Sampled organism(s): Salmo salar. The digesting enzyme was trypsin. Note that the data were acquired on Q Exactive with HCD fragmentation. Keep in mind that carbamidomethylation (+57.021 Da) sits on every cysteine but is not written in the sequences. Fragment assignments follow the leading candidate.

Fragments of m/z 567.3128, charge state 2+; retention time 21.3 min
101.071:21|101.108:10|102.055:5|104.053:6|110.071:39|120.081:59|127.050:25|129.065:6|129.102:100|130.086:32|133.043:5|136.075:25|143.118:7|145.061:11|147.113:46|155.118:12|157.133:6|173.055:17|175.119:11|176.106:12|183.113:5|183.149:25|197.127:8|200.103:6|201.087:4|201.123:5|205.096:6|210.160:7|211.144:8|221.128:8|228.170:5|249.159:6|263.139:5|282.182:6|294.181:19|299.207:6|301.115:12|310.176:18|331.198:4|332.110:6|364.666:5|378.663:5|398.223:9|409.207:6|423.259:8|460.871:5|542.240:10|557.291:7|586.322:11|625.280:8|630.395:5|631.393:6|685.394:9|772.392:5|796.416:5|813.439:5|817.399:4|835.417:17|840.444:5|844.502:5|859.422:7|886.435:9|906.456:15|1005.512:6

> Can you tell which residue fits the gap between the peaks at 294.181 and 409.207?
Observed 115.026, residue mass 115.027, matched to aspartate (D).

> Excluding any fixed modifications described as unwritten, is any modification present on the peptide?
No, nothing to report.

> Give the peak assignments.
129.102 is y1-H2O; 120.081 is imm(F); 147.113 is y1; 130.086 is y1-NH3; 294.181 is y2; 835.417 is y7; 906.456 is y8; 542.240 is PLSED internal; 101.108 is a1; 625.280 is y5; 211.144 is b2-NH3; 210.160 is b2-H2O; 299.207 is b3; 282.182 is b3-NH3; 332.110 is SED internal; 409.207 is y3; 102.055 is imm(E); 228.170 is b2; 840.444 is b8

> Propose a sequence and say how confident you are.
#1 KVAPLSEDFK, probability 99%

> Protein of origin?
Apolipoprotein A-I (apoa1, P27007), residues 225 to 234 (not unique: other genes encoding it, 2).

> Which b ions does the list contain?
b2, b3 and b8.

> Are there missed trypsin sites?
Cleavage was missed after K1, for a total of 1.

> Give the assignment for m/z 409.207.
The ion y3 accounts for m/z 409.207: the last 3 residues (DFK), charge 1+.